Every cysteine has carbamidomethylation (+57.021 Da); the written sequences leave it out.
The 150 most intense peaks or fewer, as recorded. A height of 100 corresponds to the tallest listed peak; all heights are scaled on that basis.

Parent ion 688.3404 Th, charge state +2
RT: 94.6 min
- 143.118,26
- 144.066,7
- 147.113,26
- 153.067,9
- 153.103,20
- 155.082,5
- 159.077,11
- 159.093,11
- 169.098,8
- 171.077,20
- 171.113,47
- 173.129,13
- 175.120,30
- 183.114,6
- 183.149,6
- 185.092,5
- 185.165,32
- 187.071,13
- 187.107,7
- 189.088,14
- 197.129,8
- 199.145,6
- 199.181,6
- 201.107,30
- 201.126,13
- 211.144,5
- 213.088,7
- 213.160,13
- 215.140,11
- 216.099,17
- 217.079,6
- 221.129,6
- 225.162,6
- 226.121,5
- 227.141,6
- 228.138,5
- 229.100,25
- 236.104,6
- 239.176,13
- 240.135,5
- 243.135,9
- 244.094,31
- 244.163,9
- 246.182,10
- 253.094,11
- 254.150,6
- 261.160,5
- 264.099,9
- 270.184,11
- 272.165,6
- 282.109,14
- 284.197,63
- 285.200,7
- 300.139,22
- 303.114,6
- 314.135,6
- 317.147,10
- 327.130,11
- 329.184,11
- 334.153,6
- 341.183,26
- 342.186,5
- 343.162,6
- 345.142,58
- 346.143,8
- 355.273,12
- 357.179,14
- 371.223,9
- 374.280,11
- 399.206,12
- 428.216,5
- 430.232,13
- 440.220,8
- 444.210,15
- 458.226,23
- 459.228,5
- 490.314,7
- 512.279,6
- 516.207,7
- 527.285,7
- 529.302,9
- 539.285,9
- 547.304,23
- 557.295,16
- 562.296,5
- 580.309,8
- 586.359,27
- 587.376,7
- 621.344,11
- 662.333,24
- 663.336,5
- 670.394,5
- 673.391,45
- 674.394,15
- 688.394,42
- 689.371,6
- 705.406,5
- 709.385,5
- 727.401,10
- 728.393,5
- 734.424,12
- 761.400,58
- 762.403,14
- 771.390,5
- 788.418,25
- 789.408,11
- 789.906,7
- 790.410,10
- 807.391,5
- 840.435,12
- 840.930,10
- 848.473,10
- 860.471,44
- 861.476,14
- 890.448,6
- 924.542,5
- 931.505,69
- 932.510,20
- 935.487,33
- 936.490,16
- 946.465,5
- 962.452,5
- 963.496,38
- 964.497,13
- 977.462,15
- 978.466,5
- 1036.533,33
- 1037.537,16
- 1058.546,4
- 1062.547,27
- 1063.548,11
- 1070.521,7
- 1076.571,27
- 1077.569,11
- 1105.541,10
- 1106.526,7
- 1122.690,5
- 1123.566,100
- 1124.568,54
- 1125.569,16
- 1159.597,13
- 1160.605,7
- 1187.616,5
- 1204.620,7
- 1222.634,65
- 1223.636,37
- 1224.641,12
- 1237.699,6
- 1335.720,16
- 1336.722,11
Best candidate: TDPMAVVDMQLR
Confidence in the match: 0.99
Theoretical neutral mass: 1374.6636 Da
Explained intensity: 17%
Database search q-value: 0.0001
Source protein: Glucose-methanol-choline oxidoreductase N-terminal domain-containing protein (A0A8R2M2G7)
Residues: 559-570
Measured neutral mass: 1374.666 Da
Peak labels: 175.120 is y(1), 547.304 is y(4), 662.333 is y(5), 761.400 is y(6), 860.471 is y(7), 931.505 is y(8), 1062.547 is y(9), 1159.597 is y(10), 580.309 is y(10)^2, 217.079 is b(2), 314.135 is b(3), 516.207 is b(5), 189.088 is a(2), 663.336 is y(5) 13C, 762.403 is y(6) 13C, 861.476 is y(7) 13C, 932.510 is y(8) 13C, 1063.548 is y(9) 13C, 1160.605 is y(10) 13C
Probably co-isolated: LGLVTGGEIVSTFDSPDKVK/3 at m/z 688.04, with 147.113 is y(1), 171.113 is b(2), 246.182 is y(2), 284.197 is b(3), 374.280 is y(3), 586.359 is y(5), 673.391 is y(6), 727.401 is b(8), 788.418 is y(7), 935.487 is y(8), 1036.533 is y(9), 1123.566 is y(10), 1222.634 is y(11), 1335.720 is y(12)

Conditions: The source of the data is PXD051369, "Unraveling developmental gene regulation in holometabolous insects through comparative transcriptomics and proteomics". organism=Bombyx mori. Experimental condition: material: whole animal; time: pupa, day 3 post-pupation; stage: pupa. The peptides result from digestion with trypsin. Setup: Orbitrap Exploris 480, HCD.